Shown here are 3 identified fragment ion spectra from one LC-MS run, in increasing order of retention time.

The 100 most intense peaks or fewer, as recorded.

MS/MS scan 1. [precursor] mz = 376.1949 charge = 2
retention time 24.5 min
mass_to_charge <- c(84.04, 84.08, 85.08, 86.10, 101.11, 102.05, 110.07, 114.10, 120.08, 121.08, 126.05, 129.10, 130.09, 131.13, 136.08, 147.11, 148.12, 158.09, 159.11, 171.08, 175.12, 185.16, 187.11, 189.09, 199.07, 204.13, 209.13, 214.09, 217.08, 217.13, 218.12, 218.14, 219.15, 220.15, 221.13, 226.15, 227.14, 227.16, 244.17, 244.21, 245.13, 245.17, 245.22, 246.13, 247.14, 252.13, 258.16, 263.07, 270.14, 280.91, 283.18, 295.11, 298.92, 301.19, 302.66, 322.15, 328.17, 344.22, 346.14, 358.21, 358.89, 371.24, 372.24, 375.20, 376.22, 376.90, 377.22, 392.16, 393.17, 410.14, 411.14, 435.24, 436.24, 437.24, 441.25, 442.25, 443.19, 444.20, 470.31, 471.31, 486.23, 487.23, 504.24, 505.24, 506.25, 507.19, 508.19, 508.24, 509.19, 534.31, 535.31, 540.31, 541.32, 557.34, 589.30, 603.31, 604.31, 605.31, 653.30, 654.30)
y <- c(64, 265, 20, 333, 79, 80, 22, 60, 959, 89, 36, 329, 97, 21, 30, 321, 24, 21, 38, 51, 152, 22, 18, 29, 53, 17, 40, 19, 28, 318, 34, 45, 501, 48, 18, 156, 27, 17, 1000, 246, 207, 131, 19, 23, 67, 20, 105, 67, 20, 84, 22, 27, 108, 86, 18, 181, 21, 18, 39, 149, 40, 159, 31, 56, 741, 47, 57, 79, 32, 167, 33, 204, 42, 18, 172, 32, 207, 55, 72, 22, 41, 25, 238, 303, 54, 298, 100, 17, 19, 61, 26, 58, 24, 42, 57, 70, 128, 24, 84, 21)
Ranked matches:
1) FVM[Oxidation]GPGK (prob. 99%)
Peak assignments: 147.11 = y1, 204.13 = y2, 301.19 = y3, 358.21 = y4, 505.24 = y5, 604.31 = y6, 302.66 = y6^2+, 247.14 = b2, 129.10 = y1-18, 130.09 = y1-17, 187.11 = y2-17, 283.18 = y3-18, 441.25 = y5-64, 540.31 = y6-64, 219.15 = a2, 84.08 = immonium K-17, 101.11 = immonium K, 120.08 = immonium F, 85.08 = immonium K-17 isotope, 121.08 = immonium F isotope, 148.12 = y1 isotope, 220.15 = a2 isotope, 442.25 = y5-64 isotope, 506.25 = y5 isotope, 541.32 = y6-64 isotope, 605.31 = y6 isotope

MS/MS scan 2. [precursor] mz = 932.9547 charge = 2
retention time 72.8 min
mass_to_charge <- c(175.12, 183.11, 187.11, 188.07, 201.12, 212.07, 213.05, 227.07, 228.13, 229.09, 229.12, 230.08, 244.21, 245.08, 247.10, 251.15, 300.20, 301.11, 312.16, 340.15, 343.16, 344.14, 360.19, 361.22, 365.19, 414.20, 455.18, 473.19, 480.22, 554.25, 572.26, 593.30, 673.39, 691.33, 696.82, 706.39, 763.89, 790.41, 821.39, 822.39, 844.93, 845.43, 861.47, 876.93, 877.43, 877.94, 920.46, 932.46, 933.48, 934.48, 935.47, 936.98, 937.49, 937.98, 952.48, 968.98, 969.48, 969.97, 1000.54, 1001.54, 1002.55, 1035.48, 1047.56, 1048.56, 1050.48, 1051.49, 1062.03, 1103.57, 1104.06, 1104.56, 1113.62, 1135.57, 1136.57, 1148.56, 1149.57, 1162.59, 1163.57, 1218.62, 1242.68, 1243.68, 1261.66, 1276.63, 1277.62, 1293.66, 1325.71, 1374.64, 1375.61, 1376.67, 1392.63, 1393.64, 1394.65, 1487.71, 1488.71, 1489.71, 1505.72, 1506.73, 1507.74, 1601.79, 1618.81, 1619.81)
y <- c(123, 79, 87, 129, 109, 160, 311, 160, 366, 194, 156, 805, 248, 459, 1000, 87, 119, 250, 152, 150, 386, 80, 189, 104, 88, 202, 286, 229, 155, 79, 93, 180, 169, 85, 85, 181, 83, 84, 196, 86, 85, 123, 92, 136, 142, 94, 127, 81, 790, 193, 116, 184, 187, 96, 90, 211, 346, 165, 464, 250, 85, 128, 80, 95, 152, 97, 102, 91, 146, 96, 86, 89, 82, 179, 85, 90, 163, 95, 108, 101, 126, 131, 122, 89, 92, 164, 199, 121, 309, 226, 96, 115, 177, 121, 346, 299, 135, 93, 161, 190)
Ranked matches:
1) EDIDVNNIHLNDLINN (prob. 99%)
Peak assignments: 247.10 = y2, 360.19 = y3, 952.48 = y8, 1293.66 = y11, 245.08 = b2, 473.19 = b4, 572.26 = b5, 1050.48 = b9, 1163.57 = b10, 1277.62 = b11, 1392.63 = b12, 696.82 = b12^2+, 1505.72 = b13, 1618.81 = b14, 229.09 = y2-18, 230.08 = y2-17, 343.16 = y3-17, 1047.56 = y9-18, 1162.59 = y10-17, 1276.63 = y11-17, 227.07 = b2-18, 340.15 = b3-18, 455.18 = b4-18, 554.25 = b5-18, 1374.64 = b12-18, 1375.61 = b12-17, 1487.71 = b13-18, 1488.71 = b13-17, 1601.79 = b14-17, 1135.57 = a10, 201.12 = DI-28 internal, 228.13 = NI internal, 229.12 = DI internal, 251.15 = IH internal, 365.19 = NIH internal, 480.22 = HLND internal, 1048.56 = y9-18 isotope, 1051.49 = b9 isotope, 1136.57 = a10 isotope, 1393.64 = b12 isotope, 1394.65 = b12 2nd isotope, 1489.71 = b13-17 isotope, 1506.73 = b13 isotope, 1507.74 = b13 2nd isotope, 1619.81 = b14 isotope

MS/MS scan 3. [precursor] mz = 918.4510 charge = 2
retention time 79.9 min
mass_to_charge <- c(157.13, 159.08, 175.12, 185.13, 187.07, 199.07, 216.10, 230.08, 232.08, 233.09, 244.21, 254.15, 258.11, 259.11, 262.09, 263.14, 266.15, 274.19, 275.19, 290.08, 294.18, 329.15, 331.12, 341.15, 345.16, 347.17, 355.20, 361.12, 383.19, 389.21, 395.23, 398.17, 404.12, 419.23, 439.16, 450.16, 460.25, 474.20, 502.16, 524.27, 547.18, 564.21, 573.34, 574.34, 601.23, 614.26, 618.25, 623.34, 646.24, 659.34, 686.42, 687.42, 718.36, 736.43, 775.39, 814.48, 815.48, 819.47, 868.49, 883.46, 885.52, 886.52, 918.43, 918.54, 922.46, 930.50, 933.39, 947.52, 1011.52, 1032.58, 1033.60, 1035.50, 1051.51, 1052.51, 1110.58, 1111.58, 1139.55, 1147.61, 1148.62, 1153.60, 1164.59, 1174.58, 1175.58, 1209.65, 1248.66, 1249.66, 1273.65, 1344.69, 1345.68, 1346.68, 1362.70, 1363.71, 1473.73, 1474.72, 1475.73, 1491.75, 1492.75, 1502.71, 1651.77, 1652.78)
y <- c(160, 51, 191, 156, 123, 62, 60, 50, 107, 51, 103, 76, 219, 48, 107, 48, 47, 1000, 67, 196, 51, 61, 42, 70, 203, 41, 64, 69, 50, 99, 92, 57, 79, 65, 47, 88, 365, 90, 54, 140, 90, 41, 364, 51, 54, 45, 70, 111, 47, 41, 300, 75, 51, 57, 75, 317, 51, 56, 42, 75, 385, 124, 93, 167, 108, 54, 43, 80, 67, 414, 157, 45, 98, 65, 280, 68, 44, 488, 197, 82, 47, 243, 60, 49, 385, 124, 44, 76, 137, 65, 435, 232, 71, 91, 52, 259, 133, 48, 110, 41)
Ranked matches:
1) IAC[Carbamidomethyl]ENTDFAQLIADVR (prob. 99%)
Peak assignments: 175.12 = y1, 274.19 = y2, 389.21 = y3, 460.25 = y4, 573.34 = y5, 686.42 = y6, 814.48 = y7, 885.52 = y8, 1032.58 = y9, 1147.61 = y10, 1248.66 = y11, 1362.70 = y12, 1491.75 = y13, 1651.77 = y14, 185.13 = b2, 345.16 = b3, 474.20 = b4, 868.49 = y8-17, 1344.69 = y12-18, 1345.68 = y12-17, 1473.73 = y13-18, 1474.72 = y13-17, 157.13 = a2, 159.08 = AD-28 internal, 187.07 = AD internal, 216.10 = NT internal, 232.08 = AC[Carbamidomethyl] internal, 262.09 = C[Carbamidomethyl]E-28 internal, 290.08 = C[Carbamidomethyl]E internal, 331.12 = NTD internal, 347.17 = FAQ internal, 361.12 = AC[Carbamidomethyl]E internal, 404.12 = C[Carbamidomethyl]EN internal, 275.19 = y2 isotope, 574.34 = y5 isotope, 687.42 = y6 isotope, 815.48 = y7 isotope, 886.52 = y8 isotope, 1148.62 = y10 isotope, 1249.66 = y11 isotope, 1346.68 = y12-17 isotope, 1363.71 = y12 isotope, 1475.73 = y13-17 isotope, 1492.75 = y13 isotope, 1652.78 = y14 isotope
Probably co-isolated: YGNDNVYQM[Oxidation]IVETFK, 2+, precursor 918.93. Ions: 294.18 = y2, 395.23 = y3, 450.16 = b4, 524.27 = y4, 564.21 = b5, 623.34 = y5, 736.43 = y6, 883.46 = y7, 1011.52 = y8, 1174.58 = y9, 1273.65 = y10, 1502.71 = y12

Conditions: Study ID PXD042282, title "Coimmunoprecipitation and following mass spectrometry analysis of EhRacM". In terms of species, the sample is from Entamoeba histolytica HM-1:IMSS. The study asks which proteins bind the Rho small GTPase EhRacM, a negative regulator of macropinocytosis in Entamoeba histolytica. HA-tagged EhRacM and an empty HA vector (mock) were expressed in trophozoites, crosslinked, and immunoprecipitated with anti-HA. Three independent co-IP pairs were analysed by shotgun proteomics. Sample conditions: strain: HM-1:IMSS; material: trophozoites; genotype: HA-EhRacM overexpression; treatment: DSP crosslinking; medium: BIS medium; extract: anti-HA co-immunoprecipitation eluate. For digestion, trypsin was used. Run on Orbitrap Fusion Lumos.